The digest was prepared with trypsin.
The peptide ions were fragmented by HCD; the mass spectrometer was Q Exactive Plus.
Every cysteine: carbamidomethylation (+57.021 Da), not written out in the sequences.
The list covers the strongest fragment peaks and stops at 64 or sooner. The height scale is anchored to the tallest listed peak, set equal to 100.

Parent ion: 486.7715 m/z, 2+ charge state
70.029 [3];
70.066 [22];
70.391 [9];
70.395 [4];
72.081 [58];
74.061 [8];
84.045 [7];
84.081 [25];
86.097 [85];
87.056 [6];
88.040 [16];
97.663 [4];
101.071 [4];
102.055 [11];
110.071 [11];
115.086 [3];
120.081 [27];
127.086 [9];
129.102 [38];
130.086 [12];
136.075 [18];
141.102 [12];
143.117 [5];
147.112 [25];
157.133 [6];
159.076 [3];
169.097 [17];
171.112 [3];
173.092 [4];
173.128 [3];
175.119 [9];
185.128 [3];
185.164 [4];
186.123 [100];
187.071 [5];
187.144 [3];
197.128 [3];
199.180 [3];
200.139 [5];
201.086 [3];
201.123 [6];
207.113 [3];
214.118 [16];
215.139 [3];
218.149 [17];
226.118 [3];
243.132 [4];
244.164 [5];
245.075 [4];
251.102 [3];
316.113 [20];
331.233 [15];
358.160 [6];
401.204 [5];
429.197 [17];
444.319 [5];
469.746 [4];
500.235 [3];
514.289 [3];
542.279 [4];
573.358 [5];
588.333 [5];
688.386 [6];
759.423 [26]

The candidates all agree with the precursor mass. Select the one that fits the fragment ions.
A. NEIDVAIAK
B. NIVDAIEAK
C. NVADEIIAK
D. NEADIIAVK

C

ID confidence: confident
Assigned peaks: 72.081 [immonium V]; 84.045 [immonium E-H2O]; 84.081 [immonium K-NH3]; 86.097 [immonium L/I]; 87.056 [a1]; 88.040 [immonium D]; 102.055 [immonium E]; 129.102 [y1-H2O]; 130.086 [y1-NH3]; 143.117 [internal VA-CO]; 147.112 [y1]; 157.133 [internal IA-CO]; 159.076 [internal AD-CO]; 171.112 [internal VA]; 185.128 [internal IA]; 186.123 [a2]; 187.071 [internal AD]; 200.139 [y2-H2O]; 201.123 [y2-NH3]; 214.118 [b2]; 215.139 [internal EI-CO]; 218.149 [y2]; 243.132 [internal EI]; 245.075 [internal DE]; 316.113 [internal ADE]; 331.233 [y3]; 358.160 [internal DEI]; 429.197 [internal ADEI]; 444.319 [y4]; 573.358 [y5]; 688.386 [y6]; 759.423 [y7]